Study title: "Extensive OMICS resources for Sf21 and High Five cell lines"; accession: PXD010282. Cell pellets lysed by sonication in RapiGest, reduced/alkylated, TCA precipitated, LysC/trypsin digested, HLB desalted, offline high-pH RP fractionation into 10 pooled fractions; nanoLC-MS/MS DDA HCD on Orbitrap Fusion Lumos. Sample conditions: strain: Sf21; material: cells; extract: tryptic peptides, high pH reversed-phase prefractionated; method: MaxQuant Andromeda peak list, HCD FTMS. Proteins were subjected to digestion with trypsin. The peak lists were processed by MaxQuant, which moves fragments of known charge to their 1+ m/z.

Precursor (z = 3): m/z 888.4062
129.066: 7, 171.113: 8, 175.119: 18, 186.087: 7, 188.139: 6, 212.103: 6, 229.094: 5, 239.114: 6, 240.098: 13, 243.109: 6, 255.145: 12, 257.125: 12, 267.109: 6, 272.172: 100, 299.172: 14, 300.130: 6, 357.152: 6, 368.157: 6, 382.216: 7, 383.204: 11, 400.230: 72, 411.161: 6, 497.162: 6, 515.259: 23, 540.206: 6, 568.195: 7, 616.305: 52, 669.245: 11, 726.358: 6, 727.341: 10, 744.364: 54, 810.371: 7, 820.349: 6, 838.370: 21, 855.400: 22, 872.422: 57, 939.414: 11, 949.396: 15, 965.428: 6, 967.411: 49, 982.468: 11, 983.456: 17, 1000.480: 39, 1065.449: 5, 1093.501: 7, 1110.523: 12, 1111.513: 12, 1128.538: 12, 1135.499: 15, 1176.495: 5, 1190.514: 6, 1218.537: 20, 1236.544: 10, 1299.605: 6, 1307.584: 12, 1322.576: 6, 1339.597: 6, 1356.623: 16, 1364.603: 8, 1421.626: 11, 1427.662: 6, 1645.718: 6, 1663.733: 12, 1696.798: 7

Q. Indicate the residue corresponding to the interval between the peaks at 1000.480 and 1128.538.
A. Observed 128.058, residue mass 128.059, matched to glutamine (Q).

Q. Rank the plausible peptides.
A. LGQTADDHEPATAGGNQQQQTDQPR, 0.99

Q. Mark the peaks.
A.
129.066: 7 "int AG", 171.113: 8 "b2", 175.119: 18 "y1", 186.087: 7 "int GQ", 188.139: 6 "none", 212.103: 6 "none", 229.094: 5 "int GGN", 239.114: 6 "int HE-CO", 240.098: 13 "none", 243.109: 6 "int NQ", 255.145: 12 "y2-NH3", 257.125: 12 "int QQ", 267.109: 6 "int HE", 272.172: 100 "y2", 299.172: 14 "b3", 300.130: 6 "int GNQ", 357.152: 6 "int GGNQ", 368.157: 6 "none", 382.216: 7 "none", 383.204: 11 "y3-NH3", 400.230: 72 "y3", 411.161: 6 "none", 497.162: 6 "int DDHE", 515.259: 23 "y4", 540.206: 6 "none", 568.195: 7 "none", 616.305: 52 "y5", 669.245: 11 "none", 726.358: 6 "y6-H2O", 727.341: 10 "y6-NH3", 744.364: 54 "y6", 810.371: 7 "a8", 820.349: 6 "none", 838.370: 21 "b8", 855.400: 22 "y7-NH3", 872.422: 57 "y7", 939.414: 11 "a9", 949.396: 15 "b9-H2O", 965.428: 6 "none", 967.411: 49 "b9", 982.468: 11 "y8-H2O", 983.456: 17 "y8-NH3", 1000.480: 39 "y8", 1065.449: 5 "none", 1093.501: 7 "none", 1110.523: 12 "y9-H2O", 1111.513: 12 "y9-NH3", 1128.538: 12 "y9", 1135.499: 15 "b11", 1176.495: 5 "none", 1190.514: 6 "none", 1218.537: 20 "b12-H2O", 1236.544: 10 "b12", 1299.605: 6 "y11", 1307.584: 12 "b13", 1322.576: 6 "none", 1339.597: 6 "y12-NH3", 1356.623: 16 "y12", 1364.603: 8 "b14", 1421.626: 11 "b15", 1427.662: 6 "y13", 1645.718: 6 "b17-H2O", 1663.733: 12 "b17", 1696.798: 7 "y16"

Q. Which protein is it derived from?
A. SFRICE_006137 (SFRICE_006137, A0A2H1VIJ3, Spodoptera frugiperda), residues 273 to 297 (other genes whose proteins hold it: 1).

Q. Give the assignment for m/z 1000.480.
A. At m/z 1000.480 the ion is y8, which denotes the last 8 residues (QQQTDQPR), charge 1+.

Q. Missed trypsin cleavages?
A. None.